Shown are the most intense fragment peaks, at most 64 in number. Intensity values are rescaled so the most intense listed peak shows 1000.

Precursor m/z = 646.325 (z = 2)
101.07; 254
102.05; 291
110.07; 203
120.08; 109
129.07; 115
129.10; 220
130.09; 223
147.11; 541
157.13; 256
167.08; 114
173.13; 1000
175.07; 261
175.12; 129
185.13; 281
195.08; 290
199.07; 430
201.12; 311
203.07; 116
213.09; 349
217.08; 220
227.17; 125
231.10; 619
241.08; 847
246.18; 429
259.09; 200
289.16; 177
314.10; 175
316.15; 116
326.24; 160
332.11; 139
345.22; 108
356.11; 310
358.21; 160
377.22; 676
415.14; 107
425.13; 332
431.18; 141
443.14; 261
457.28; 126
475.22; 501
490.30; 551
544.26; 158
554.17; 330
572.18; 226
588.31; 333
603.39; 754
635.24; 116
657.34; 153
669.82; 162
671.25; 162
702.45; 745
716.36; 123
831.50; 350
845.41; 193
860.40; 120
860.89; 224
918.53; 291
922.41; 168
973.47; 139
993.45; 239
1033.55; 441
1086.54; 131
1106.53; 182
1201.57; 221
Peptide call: EEDSEVLLMVK, almost certain
Bond coverage: 9 of 10
Precursor neutral mass: 1290.635 Da
Order taken from the database: none
What each peak is:
- b2-H2O, 241.08
- y5, 603.39
- y6, 702.45
- y3, 377.22
- a2, 231.10
- y4, 490.30
- y1, 147.11
- y9, 1033.55
- internal-SE-H2O, 199.07
- y2, 246.18
- y7, 831.50
- b3-H2O, 356.11
- a1, 102.05
- y8, 918.53
- internal-DS-CO, 175.07
- b4-H2O, 443.14
- b5-H2O, 572.18
- y1-NH3, 130.09
- internal-SE, 217.08
- y1-H2O, 129.10
- b2, 259.09
- internal-EDS-H2O, 314.10
- b6-H2O, 671.25
- internal-LLM, 358.21
- internal-VLL, 326.24
- internal-DSEV, 431.18
- internal-EDS, 332.11
- internal-VLLM, 457.28
- internal-LL, 227.17
- internal-DS, 203.07
- internal-SEV, 316.15

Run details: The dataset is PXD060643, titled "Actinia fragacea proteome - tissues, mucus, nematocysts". Taxon: Actinia fragacea. Sample details: extract: SDT buffer protein extract, trypsin digest. Digest: trypsin. The instrument was Q Exactive HF, and the fragmentation method was HCD.